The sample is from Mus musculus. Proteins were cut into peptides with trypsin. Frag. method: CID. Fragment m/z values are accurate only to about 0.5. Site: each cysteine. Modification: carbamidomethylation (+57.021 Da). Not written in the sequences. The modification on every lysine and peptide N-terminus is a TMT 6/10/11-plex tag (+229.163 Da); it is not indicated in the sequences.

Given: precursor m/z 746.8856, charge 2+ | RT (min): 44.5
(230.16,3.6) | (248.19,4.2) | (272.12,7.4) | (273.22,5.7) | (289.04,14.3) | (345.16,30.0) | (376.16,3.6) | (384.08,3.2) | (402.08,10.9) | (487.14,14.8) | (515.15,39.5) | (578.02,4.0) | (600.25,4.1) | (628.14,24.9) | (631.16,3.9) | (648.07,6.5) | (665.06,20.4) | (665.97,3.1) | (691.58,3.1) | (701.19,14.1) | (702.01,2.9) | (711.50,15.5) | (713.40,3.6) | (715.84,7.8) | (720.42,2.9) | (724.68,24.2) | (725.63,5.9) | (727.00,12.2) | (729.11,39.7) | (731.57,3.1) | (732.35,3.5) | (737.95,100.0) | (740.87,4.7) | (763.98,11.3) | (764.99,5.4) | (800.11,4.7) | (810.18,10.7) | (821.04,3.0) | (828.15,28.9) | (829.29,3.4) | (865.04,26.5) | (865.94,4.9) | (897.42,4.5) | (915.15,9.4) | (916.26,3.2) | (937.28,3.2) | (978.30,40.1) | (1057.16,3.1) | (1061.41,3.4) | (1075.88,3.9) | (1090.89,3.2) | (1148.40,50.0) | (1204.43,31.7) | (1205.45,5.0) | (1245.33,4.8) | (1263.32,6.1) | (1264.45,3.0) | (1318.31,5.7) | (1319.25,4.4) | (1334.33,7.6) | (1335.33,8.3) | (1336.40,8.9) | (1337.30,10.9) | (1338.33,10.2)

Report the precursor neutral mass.
By the relation M = (m/z − 1.00728) × 2, M is 1491.757 Da.

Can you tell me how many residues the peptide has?
11 amino acid residues.

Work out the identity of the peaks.
289.04 → y2
578.02 → y4
665.06 → y5
763.98 → y6
865.04 → y7
978.30 → y8
1148.40 → y10
345.16 → b1
402.08 → b2
515.15 → b3
628.14 → b4
729.11 → b5
828.15 → b6
915.15 → b7
1204.43 → b9
1318.31 → b10
648.07 → y5-NH3
384.08 → b2-H2O
810.18 → b6-H2O
897.42 → b7-H2O
487.14 → a3
600.25 → a4
701.19 → a5
737.95 → precursor-H2O(2+)
665.97 → y5+i
764.99 → y6+i
829.29 → b6+i
865.94 → y7+i
916.26 → b7+i
1205.45 → b9+i
1319.25 → b10+i

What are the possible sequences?
DGILTVSCENR
Estimated probability: 0.99